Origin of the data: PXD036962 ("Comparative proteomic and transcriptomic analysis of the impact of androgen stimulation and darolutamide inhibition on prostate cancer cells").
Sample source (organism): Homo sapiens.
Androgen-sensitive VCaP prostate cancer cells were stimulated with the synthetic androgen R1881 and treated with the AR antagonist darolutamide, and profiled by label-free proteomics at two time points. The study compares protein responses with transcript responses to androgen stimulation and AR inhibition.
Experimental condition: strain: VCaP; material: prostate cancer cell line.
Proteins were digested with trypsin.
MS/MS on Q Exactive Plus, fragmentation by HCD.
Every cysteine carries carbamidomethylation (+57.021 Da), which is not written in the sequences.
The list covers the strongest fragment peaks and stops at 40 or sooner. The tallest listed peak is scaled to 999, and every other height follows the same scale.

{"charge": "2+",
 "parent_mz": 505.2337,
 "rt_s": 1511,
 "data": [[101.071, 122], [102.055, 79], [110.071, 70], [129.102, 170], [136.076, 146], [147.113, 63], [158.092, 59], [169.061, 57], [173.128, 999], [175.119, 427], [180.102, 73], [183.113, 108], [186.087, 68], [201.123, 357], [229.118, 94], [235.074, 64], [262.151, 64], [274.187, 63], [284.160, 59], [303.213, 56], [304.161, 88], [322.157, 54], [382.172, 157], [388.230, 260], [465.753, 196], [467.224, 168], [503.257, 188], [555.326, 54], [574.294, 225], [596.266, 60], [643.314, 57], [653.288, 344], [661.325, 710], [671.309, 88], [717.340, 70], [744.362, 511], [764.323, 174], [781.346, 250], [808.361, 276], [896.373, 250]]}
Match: LDQGEYER - 99%
Elemental formula: C42H64N12O17
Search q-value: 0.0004
Measured neutral mass: 1008.453 Da
Order not fixed by the main ion series: none
Assigned peaks: 175.119 [y1], 201.123 [a2], 653.288 [y5], 781.346 [y6], 896.373 [y7], 764.323 [y6-NH3], 467.224 [y3], 382.172 [y6-H2O^2], 136.076 [immonium Y], 101.071 [immonium Q], 229.118 [b2], 304.161 [y2], 102.055 [immonium E], 596.266 [y4], 158.092 [y1-NH3]